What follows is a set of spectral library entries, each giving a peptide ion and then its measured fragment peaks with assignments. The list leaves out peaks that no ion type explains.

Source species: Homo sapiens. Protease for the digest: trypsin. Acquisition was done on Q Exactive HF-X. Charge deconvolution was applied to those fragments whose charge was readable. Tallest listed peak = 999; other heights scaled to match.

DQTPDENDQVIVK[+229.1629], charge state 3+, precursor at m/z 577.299
[101.071,55] Imm-Q
[102.055,29] Imm-E
[185.093,42] internal PD-CO
[185.165,120] internal VI-CO
[202.083,12] internal ND-CO
[213.088,148] internal PD
[213.160,22] internal VI
[216.099,25] a(2)+
[226.083,83] b(2)-H2O+
[227.067,145] b(2)-NH3+
[230.078,33] internal ND
[230.171,423] tag ion
[244.094,478] b(2)+
[245.078,32] internal DE
[296.125,31] internal TPD-H2O
[314.135,50] internal TPD
[328.115,32] b(3)-NH3+
[341.110,45] internal DEN-H2O
[342.130,131] internal PDE
[345.142,109] b(3)+
[358.136,34] internal NDQ
[359.121,32] internal DEN
[376.277,905] y(1)+
[443.178,14] internal TPDE
[456.173,68] internal PDEN
[474.148,15] internal DEND
[475.346,999] y(2)+
[539.212,26] b(5)-H2O+
[571.201,206] internal PDEND
[588.430,670] y(3)+
[668.255,30] b(6)-H2O+
[687.499,142] y(4)+
[699.259,73] internal PDENDQ
[782.298,40] b(7)-H2O+
[798.533,15] y(5)-NH3+
[815.558,12] y(5)+
[930.587,16] y(6)+
Estimated confidence: secure, 99%

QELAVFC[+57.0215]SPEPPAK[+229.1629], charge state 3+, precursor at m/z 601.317
[101.071,91] a(1)+
[102.055,73] Imm-E
[120.081,260] Imm-F
[133.043,60] Imm-C(cam)
[230.114,34] a(2)+
[230.171,696] tag ion
[240.099,43] b(2)-H2O+
[241.083,32] b(2)-NH3+
[258.109,118] b(2)+
[353.183,45] b(3)-H2O+
[354.167,155] b(3)-NH3+
[371.194,82] b(3)+
[376.277,435] y(1)+
[424.220,100] b(4)-H2O+
[425.204,102] b(4)-NH3+
[442.231,79] b(4)+
[447.314,239] y(2)+
[523.289,42] b(5)-H2O+
[541.300,68] b(5)+
[544.368,989] y(3)+
[641.421,999] y(4)+
[752.455,31] y(5)-H2O+
Estimated confidence: secure, 99%

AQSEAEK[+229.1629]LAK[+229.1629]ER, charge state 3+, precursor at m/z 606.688
[101.071,77] Imm-Q
[102.055,56] Imm-E
[112.087,121] Imm-R-NH3
[157.109,59] y(1)-H2O+
[158.093,66] y(1)-NH3+
[172.108,63] a(2)+
[175.119,560] y(1)+
[183.077,406] b(2)-NH3+
[200.104,484] b(2)+
[230.171,999] tag ion
[269.125,56] b(3)-H2O+
[287.136,113] b(3)+
[304.163,70] y(2)+
[661.421,39] y(3)+
[715.432,66] y(4)-NH3+
[828.513,39] y(5)-NH3+
[845.544,85] y(5)+
[1202.802,391] y(6)+
[1385.858,83] y(8)-NH3+
[1402.883,322] y(8)+
[1403.886,324] y(8)+ iso1
Estimated confidence: secure, 99%

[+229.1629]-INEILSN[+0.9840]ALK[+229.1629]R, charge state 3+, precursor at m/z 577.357
[102.055,41] Imm-E
[112.087,32] Imm-R-NH3
[158.093,38] y(1)-NH3+
[175.119,275] y(1)+
[230.171,416] tag ion
[244.093,61] internal NE
[315.260,83] a(1)+
[343.255,95] b(1)+
[357.178,39] internal NEI
[416.267,58] y(5)++
[457.298,80] b(2)+
[515.351,50] y(2)-NH3+
[542.388,35] internal ALK[+229.1629]
[558.345,68] a(3)+
[586.341,327] b(3)+
[628.435,30] y(3)-NH3+
[645.462,14] y(3)+
[671.432,39] a(4)+
[699.427,158] b(4)+
[699.472,22] y(4)-NH3+
[716.500,999] y(4)+
[812.510,25] b(5)+
[814.502,57] y(5)-NH3+
[831.527,31] y(5)+
[900.549,14] y(6)-H2O+
[901.534,36] y(6)-NH3+
[1014.566,126] b(7)+
[1031.645,31] y(7)+
Estimated confidence: secure, 99%

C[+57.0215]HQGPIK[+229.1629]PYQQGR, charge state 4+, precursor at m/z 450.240
[101.071,42] Imm-Q
[110.071,462] Imm-H
[112.087,57] Imm-R-NH3
[133.043,49] a(1)+
[136.076,176] Imm-Y
[158.093,49] y(1)-NH3+
[175.119,186] y(1)+
[230.171,999] tag ion
[232.141,28] y(2)+
[290.618,35] b(5)++
[298.097,270] b(2)+
[360.199,56] y(3)+
[471.231,59] y(4)-NH3+
[483.178,170] b(4)+
[488.259,118] y(4)+
[651.322,101] y(5)+
[748.375,155] y(6)+
Estimated confidence: secure, 99%

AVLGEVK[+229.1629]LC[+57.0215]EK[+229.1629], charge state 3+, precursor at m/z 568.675
[102.055,67] Imm-E
[133.043,51] Imm-C(cam)
[143.118,979] a(2)+
[159.077,26] internal GE-CO
[171.113,648] b(2)+
[185.165,53] internal VL-CO
[187.072,92] internal GE
[201.124,22] internal EV-CO
[213.160,22] internal VL
[229.119,16] internal EV
[230.171,999] tag ion
[284.198,34] b(3)+
[286.141,46] internal GEV
[300.156,152] internal LGE
[341.219,18] b(4)+
[376.277,389] y(1)+
[399.225,18] internal VLGE
[457.335,73] internal VK[+229.1629]
[471.350,47] internal K[+229.1629]L
[487.309,45] y(2)-H2O+
[505.320,316] y(2)+
[570.419,22] internal VK[+229.1629]L
[586.378,60] internal EVK[+229.1629]
[643.400,270] internal GEVK[+229.1629]
[665.351,411] y(3)+
[758.453,15] y(9)-H2O++
[778.435,288] y(4)+
[1135.693,14] y(5)+
[1234.762,332] y(6)+
[1345.795,30] y(7)-H2O+
[1363.806,141] y(7)+
[1402.810,21] y(8)-H2O+
[1420.828,723] y(8)+
[1533.912,401] y(9)+
Estimated confidence: secure, 99%